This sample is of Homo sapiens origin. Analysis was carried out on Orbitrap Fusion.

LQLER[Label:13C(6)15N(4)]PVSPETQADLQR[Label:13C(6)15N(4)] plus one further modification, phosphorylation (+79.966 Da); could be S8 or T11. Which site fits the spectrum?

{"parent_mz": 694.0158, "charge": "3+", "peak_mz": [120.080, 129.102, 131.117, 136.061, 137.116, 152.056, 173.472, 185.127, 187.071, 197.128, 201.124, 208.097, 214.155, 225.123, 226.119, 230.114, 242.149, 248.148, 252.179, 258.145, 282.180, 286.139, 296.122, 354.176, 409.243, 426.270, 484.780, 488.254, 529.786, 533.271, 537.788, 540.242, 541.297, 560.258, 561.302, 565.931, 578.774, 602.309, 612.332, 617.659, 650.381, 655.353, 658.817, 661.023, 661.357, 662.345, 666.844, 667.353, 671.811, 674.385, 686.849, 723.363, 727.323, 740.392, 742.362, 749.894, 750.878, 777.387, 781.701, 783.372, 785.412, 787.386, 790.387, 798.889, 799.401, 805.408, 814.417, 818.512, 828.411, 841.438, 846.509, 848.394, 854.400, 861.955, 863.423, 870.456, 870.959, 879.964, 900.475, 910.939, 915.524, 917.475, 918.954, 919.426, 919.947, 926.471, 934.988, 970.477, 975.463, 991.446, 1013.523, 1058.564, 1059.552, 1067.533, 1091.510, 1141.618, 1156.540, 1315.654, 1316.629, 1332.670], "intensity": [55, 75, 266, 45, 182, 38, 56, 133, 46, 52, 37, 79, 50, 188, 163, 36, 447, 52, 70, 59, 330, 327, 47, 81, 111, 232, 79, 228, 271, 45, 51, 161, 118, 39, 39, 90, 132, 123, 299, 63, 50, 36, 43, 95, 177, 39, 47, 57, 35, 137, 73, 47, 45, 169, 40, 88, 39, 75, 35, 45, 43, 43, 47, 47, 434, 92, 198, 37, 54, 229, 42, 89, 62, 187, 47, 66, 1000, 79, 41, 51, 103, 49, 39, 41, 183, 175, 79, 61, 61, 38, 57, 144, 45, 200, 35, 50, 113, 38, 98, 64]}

Fits S8, not T11: y7 at 841.438, y8 at 970.477 and y9 at 1067.533. It sits on S8: LQLER[Label:13C(6)15N(4)]PVS[Phospho]PETQADLQR[Label:13C(6)15N(4)].

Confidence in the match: 0.99
Annotation: [(870.96, "y15-H3PO4²⁺"), (242.15, "b2"), (612.33, "y5"), (426.27, "y3"), (841.44, "y7"), (1067.53, "y9"), (814.42, "y14-H3PO4²⁺"), (225.12, "b2-NH3"), (919.95, "y15²⁺"), (661.36, "prec-H3PO4³⁺"), (740.39, "y6"), (185.13, "y1"), (541.30, "y4"), (409.24, "y3-NH3"), (915.52, "b8-H3PO4"), (749.89, "y13-H3PO4²⁺"), (934.99, "y16-H3PO4²⁺"), (1332.67, "y12-H3PO4"), (854.40, "y14-H2O²⁺"), (975.46, "y16-NH3²⁺"), (970.48, "y8"), (667.35, "y12-H3PO4²⁺ 13C"), (197.13, "PV internal"), (910.94, "y15-H2O²⁺"), (650.38, "b5"), (214.16, "a2"), (1141.62, "b10-H3PO4"), (723.36, "y6-NH3"), (666.84, "y12-H3PO4²⁺"), (798.89, "y13²⁺"), (187.07, "AD internal"), (846.51, "b7"), (818.51, "a7"), (230.11, "TQ internal")]